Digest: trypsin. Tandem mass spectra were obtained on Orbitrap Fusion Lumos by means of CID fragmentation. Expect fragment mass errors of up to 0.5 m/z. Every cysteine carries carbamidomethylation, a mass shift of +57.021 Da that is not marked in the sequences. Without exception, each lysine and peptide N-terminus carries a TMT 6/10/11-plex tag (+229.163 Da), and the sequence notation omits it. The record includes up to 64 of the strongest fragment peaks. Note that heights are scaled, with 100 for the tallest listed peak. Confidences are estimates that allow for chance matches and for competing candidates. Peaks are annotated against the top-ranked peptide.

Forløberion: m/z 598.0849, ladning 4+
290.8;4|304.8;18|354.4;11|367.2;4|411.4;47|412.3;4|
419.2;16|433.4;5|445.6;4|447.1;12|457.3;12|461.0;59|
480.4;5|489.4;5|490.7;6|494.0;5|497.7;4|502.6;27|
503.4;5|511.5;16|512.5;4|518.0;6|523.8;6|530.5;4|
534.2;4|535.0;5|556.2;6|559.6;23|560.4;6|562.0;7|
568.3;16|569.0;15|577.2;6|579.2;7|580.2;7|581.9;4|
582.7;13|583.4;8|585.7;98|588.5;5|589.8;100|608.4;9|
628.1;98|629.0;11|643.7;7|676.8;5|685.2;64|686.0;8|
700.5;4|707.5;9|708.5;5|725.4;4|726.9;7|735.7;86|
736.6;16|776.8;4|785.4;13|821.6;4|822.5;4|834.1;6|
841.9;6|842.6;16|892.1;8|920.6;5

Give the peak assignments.
- b_3++, 304.8
- b_4++, 354.4
- b_1, 367.2
- b_5++, 411.4
- y_9+++, 419.2
- y_2, 433.4
- y_10+++, 457.3
- b_6++, 461.0
- b_2, 480.4
- b_7++, 511.5
- b_8-H2O++, 559.6
- b_8++, 568.3
- b_3, 608.4
- y_9++, 628.1
- y_10++, 685.2
- b_4, 707.5
- b_4 isotope, 708.5
- y_11++, 735.7
- b_5, 821.6
- y_13++, 841.9
- b_6, 920.6

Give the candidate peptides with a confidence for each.
1. HLQVNVTNPVQCSLHGK, probability 0.99

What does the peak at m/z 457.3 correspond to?
The peak at m/z 457.3 is y_10+++: the last 10 residues (NPVQCSLHGK), charge 3+.